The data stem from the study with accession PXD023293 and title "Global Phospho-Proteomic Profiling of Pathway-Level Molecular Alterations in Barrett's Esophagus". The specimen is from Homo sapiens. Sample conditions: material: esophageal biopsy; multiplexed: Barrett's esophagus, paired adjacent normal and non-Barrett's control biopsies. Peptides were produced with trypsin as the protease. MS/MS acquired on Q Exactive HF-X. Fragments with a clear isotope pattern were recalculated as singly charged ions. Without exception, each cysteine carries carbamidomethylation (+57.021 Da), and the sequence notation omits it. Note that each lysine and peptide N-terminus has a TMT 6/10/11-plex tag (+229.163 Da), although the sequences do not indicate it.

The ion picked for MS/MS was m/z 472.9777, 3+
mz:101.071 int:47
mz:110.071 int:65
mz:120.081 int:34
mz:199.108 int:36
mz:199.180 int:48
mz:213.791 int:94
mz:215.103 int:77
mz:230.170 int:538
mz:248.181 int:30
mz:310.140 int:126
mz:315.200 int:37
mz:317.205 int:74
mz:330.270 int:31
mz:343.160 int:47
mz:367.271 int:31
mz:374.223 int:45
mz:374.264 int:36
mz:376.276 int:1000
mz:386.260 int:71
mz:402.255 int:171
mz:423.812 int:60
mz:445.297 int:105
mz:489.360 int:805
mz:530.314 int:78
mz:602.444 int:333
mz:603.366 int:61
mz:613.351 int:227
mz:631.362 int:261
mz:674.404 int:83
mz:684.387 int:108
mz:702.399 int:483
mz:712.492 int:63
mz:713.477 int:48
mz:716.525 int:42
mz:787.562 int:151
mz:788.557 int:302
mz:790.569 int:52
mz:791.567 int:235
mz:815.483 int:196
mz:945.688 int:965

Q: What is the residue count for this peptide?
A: Residue count: 10.

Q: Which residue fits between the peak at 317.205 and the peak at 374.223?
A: The step is 57.018; glycine (G) has residue mass 57.021 and matches it.

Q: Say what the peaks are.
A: 376.276 -> y1 +K | 489.360 -> y2 +L | 602.444 -> y3 +L | 317.205 -> b1 +S | 374.223 -> b2 +G | 530.314 -> b4 +VG | 631.362 -> b5 +T | 702.399 -> b6 +A | 815.483 -> b7 +L | 613.351 -> b5-H2O | 684.387 -> b6-H2O | 445.297 -> a3 | 603.366 -> a5 | 674.404 -> a6 | 230.170 -> intact tag

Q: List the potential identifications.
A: SGVGTALLLK 0.99

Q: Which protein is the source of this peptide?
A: Transferrin receptor protein 1 (TFRC, P02786), residues 419 to 428.

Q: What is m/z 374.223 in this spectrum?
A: Assignment for m/z 374.223: b2, i.e. the first 2 residues (SG), charge 1+.

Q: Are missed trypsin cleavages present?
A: None were missed.

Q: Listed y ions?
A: y1, y2 and y3.